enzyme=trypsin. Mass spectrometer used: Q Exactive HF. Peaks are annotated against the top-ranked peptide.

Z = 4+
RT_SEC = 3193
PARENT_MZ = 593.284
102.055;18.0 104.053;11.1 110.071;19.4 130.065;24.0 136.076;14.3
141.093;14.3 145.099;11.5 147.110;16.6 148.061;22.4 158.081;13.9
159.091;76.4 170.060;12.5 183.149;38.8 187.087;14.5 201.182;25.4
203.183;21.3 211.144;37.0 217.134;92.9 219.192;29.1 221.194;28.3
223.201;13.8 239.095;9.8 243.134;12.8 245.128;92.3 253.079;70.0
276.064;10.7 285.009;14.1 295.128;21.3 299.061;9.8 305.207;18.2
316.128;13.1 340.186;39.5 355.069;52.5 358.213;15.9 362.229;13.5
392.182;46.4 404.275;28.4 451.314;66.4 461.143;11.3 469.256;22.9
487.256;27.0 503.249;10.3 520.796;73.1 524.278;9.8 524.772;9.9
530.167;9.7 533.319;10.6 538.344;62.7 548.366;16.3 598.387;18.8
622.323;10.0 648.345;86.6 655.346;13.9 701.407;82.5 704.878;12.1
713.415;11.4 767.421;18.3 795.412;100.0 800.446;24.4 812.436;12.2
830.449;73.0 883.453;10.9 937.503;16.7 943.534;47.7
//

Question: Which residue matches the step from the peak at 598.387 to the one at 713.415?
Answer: Peak-to-peak difference 115.028; matches aspartate (D), residue mass 115.027.

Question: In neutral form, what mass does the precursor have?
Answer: The neutral mass is 2369.107 Da, from (m/z − 1.00728) × 4.

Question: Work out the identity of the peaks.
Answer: 451.314 (y1 +K(+304.21)), 598.387 (y2 +F), 713.415 (y3 +D), 800.446 (y4 +S), 937.503 (y5 +H), 469.256 (y5++), 655.346 (y8++ +MLQ), 704.878 (y9++ +V), 276.064 (b2 +C(+57.02)D), 461.143 (b4 +GQ), 524.278 (y6-H2O++), 524.772 (y6-NH3++), 530.167 (b5-H2O), 102.055 (Imm-E), 104.053 (Imm-M), 110.071 (Imm-H), 159.091 (Imm-W)

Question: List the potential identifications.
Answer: C(+57.02)DGQSVWEVMLQHSDFK(+304.21)
Confidence: confident

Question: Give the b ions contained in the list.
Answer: b2 and b4.

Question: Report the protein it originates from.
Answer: Calcium-activated chloride channel regulator-1-like protein (A0A7U3TPT3), residues 291 to 307 (other genes whose proteins hold it: 1).

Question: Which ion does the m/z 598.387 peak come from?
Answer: The ion observed at m/z 598.387 is y2. It represents the last 2 residues (FK), charge 1+.

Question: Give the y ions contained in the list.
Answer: y1, y2, y3, y4, y5, y8 and y9.